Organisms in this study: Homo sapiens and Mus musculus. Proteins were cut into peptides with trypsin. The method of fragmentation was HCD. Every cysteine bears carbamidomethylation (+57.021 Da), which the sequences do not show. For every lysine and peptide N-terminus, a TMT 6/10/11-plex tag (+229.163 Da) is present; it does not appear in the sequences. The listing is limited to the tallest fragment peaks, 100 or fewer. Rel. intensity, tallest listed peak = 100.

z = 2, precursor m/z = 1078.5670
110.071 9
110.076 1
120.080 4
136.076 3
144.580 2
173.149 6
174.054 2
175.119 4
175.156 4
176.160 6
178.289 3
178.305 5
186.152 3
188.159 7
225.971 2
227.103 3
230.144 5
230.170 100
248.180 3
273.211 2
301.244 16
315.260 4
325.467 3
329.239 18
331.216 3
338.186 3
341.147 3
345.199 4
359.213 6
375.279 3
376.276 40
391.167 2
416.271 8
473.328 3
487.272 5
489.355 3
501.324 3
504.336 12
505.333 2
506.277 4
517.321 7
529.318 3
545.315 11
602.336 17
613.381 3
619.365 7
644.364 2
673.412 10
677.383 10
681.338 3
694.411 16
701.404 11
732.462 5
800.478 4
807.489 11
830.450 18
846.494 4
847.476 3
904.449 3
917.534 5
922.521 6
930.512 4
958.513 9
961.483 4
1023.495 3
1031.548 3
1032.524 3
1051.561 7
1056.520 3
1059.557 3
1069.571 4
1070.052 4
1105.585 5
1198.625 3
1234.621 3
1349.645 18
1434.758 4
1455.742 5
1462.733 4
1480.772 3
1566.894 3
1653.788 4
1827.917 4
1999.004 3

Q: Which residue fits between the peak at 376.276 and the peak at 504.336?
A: The two peaks differ by 128.060; this matches glutamine (Q), residue mass 128.059.

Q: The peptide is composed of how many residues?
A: It contains 14 residues.

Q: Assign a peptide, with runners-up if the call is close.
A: VSEGVEQFEDIW[Trp->Kynurenin]QK
Conf.: fairly high, 90%
Next best: none in contention

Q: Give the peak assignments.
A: 120.080: imm F; 230.170: tag ion; 301.244: a1; 329.239: b1; 376.276: y1; 416.271: b2; 504.336: y2; 517.321: a3; 545.315: b3; 602.336: b4; 673.412: a5; 677.383: y3-NH3; 694.411: y3; 701.404: b5; 807.489: y4; 830.450: b6; 922.521: y5; 930.512: a7; 958.513: b7; 1051.561: y6; 1069.571: precursor-H2O 2+; 1070.052: precursor-NH3 2+; 1105.585: b8; 1198.625: y7; 1234.621: b9; 1349.645: b10; 1455.742: y9; 1462.733: b11; 1827.917: y13